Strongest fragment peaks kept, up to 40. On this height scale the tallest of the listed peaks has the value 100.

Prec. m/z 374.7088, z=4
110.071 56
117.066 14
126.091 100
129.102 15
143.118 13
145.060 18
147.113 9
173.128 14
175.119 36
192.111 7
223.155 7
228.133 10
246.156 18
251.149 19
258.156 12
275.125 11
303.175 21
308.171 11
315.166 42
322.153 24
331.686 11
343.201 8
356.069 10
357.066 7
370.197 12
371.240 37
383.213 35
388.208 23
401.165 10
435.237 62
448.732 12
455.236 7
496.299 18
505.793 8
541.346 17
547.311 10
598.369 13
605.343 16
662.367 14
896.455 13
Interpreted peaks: {"175.119": "y1 +R", "246.156": "y2 +A", "383.213": "y3 +H", "192.111": "y3++", "496.299": "y4 +L", "896.455": "y7 +DDK(ac)", "448.732": "y7++", "251.149": "b2 +LH", "388.208": "b3 +H", "370.197": "b3-H2O", "223.155": "a2", "401.165": "int(DDK(ac))", "110.071": "immonium H", "126.091": "immonium K(ac)-NH3", "143.118": "immonium K(ac)"}
Proposed sequence: LHHLVDDK(ac)LHAR
Match probability: 0.99
Molecular formula: C66H106N22O18; Precursor mass error: +0.4 ppm; Matched intensity: 47%; Precursor neutral mass: 1494.806 Da; Residues whose order the peaks leave open: L1-H2, L4-V5, D6-K8

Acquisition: The analysed material came from Streptomyces coelicolor. Sample details: strain: M145; material: mycelium cells; medium: TSB with 50 mM glucose; time: log phase, 2 days. Digest: trypsin. Mass spectrometer: Q Exactive HF-X. Fragmentation method: HCD.